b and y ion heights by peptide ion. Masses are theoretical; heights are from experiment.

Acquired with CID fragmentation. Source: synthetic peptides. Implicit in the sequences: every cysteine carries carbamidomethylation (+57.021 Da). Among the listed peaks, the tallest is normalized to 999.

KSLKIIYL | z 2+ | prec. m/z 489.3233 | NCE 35
(216.134 : 26) b2
(295.165 : 871) y2
(329.218 : 90) b3
(408.249 : 90) y3
(423.776 : 833) b7^2+
(425.276 : 26) y7^2+
(457.313 : 230) b4
(521.333 : 26) y4
(570.397 : 230) b5
(649.428 : 90) y5
(683.481 : 781) b6
(762.512 : 166) y6
(846.545 : 269) b7
(849.544 : 999) y7

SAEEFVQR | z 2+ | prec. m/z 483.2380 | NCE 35
(159.076 : 350) b2
(175.119 : 410) y1
(275.161 : 50) y4^2+
(288.119 : 300) b3
(303.178 : 909) y2
(339.682 : 30) y5^2+
(402.246 : 769) y3
(404.203 : 999) y6^2+
(417.162 : 460) b4
(439.722 : 200) y7^2+
(549.314 : 909) y4
(564.230 : 380) b5
(663.298 : 370) b6
(678.357 : 989) y5
(791.357 : 320) b7
(807.400 : 929) y6

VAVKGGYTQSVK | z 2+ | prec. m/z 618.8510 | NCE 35
(246.181 : 10) y2
(270.181 : 30) b3
(333.213 : 30) y3
(398.276 : 30) b4
(452.748 : 20) b9^2+
(455.298 : 30) b5
(461.272 : 20) y4
(484.264 : 370) y9^2+
(496.264 : 20) b10^2+
(512.319 : 50) b6
(533.798 : 390) y10^2+
(545.798 : 20) b11^2+
(562.320 : 80) y5
(569.317 : 110) y11^2+
(675.382 : 30) b7
(725.383 : 40) y6
(776.430 : 40) b8
(782.404 : 120) y7
(839.426 : 999) y8
(904.489 : 30) b9
(967.521 : 160) y9
(991.521 : 40) b10
(1066.589 : 40) y10
(1090.589 : 80) b11

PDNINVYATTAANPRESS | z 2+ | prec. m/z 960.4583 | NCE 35
(327.130 : 30) b3
(440.214 : 20) b4
(478.226 : 30) y4
(554.257 : 50) b5
(575.278 : 549) y5
(653.325 : 100) b6
(689.321 : 370) y6
(760.358 : 300) y7
(799.900 : 130) b15^2+
(816.389 : 50) b7
(831.396 : 300) y8
(854.418 : 10) y16^2+
(864.421 : 100) b16^2+
(887.426 : 60) b8
(907.937 : 110) b17^2+
(932.443 : 320) y9
(988.473 : 20) b9
(1033.491 : 539) y10
(1089.521 : 20) b10
(1104.528 : 579) y11
(1160.558 : 40) b11
(1231.595 : 60) b12
(1267.591 : 999) y12
(1345.638 : 160) b13
(1366.660 : 140) y13
(1480.703 : 60) y14

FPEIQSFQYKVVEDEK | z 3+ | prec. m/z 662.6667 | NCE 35
(245.128 : 62) b2
(276.155 : 219) y2
(374.171 : 94) b3
(391.182 : 47) y3
(487.255 : 62) b4
(505.264 : 47) y8^2+
(520.225 : 31) y4
(569.293 : 47) y9^2+
(615.314 : 109) b5
(619.293 : 125) y5
(634.819 : 62) b10^2+
(642.827 : 78) y10^2+
(684.353 : 125) b11^2+
(686.343 : 234) y11^2+
(702.346 : 31) b6
(718.362 : 140) y6
(733.888 : 109) b12^2+
(750.372 : 312) y12^2+
(798.409 : 47) b13^2+
(806.914 : 437) y13^2+
(846.457 : 94) y7
(849.414 : 47) b7
(855.922 : 999) b14^2+
(871.436 : 827) y14^2+
(919.962 : 312) y15^2+
(977.473 : 47) b8
(1009.520 : 47) y8
(1140.536 : 62) b9
(1268.631 : 16) b10
(1466.768 : 16) b12

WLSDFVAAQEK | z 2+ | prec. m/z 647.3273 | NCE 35
(273.648 : 40) y5^2+
(276.155 : 40) y2
(300.171 : 220) b2
(323.182 : 10) y6^2+
(387.203 : 120) b3
(396.716 : 20) y7^2+
(404.214 : 80) y3
(454.230 : 30) y8^2+
(475.251 : 210) y4
(502.230 : 100) b4
(546.288 : 310) y5
(554.288 : 50) y10^2+
(748.366 : 120) b6
(792.425 : 130) y7
(819.404 : 90) b7
(890.441 : 70) b8
(907.452 : 120) y8
(994.484 : 999) y9
(1018.499 : 40) b9
(1107.568 : 40) y10
(1147.542 : 50) b10

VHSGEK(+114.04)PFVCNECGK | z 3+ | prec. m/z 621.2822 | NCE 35
(204.134 : 30) y2
(237.135 : 480) b2
(324.167 : 70) b3
(364.165 : 110) y3
(376.688 : 80) b6^2+
(381.188 : 10) b4
(384.144 : 50) y6^2+
(425.214 : 40) b7^2+
(433.678 : 90) y7^2+
(493.208 : 70) y4
(498.749 : 290) b8^2+
(507.213 : 10) y8^2+
(510.231 : 90) b5
(548.283 : 330) b9^2+
(555.739 : 480) y9^2+
(607.250 : 220) y5
(628.298 : 20) b10^2+
(676.808 : 190) y10^2+
(685.320 : 20) b11^2+
(741.329 : 60) y11^2+
(749.841 : 120) b12^2+
(752.369 : 290) b6
(767.281 : 889) y6
(769.840 : 220) y12^2+
(813.356 : 999) y13^2+
(829.856 : 70) b13^2+
(849.421 : 30) b7
(858.367 : 50) b14^2+
(866.349 : 390) y7
(881.885 : 30) y14^2+
(996.490 : 30) b8
(1013.418 : 60) y8
(1095.558 : 20) b9
(1110.471 : 340) y9

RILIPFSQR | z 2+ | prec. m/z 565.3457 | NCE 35
(175.119 : 131) y1
(269.143 : 26) y4^2+
(270.192 : 26) b2
(303.178 : 26) y2
(383.277 : 131) b3
(390.210 : 53) y3
(496.361 : 999) b4
(537.278 : 79) y4
(593.413 : 26) b5
(634.331 : 683) y5
(740.482 : 342) b6
(747.415 : 210) y6
(827.514 : 184) b7
(860.499 : 394) y7
(955.572 : 394) b8
(973.583 : 762) y8

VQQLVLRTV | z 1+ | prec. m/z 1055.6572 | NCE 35
(356.193 : 70) b3
(375.235 : 20) y3
(469.277 : 120) b4
(488.319 : 30) y4
(568.345 : 120) b5
(587.388 : 20) y5
(681.429 : 70) b6
(700.472 : 50) y6
(828.530 : 50) y7
(837.531 : 360) b7
(938.578 : 150) b8
(956.589 : 999) y8

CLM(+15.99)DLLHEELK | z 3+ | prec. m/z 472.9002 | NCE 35
(147.113 : 50) y1
(259.645 : 10) y4^2+
(260.197 : 340) y2
(274.122 : 100) b2
(328.174 : 160) y5^2+
(384.716 : 120) y6^2+
(389.239 : 40) y3
(421.157 : 40) b3
(441.258 : 330) y7^2+
(450.209 : 70) b7^2+
(498.772 : 250) y8^2+
(514.731 : 70) b8^2+
(518.282 : 150) y4
(536.184 : 120) b4
(572.289 : 999) y9^2+
(579.252 : 519) b9^2+
(628.831 : 150) y10^2+
(635.794 : 60) b10^2+
(649.268 : 90) b5
(655.341 : 180) y5
(762.352 : 40) b6
(768.425 : 50) y6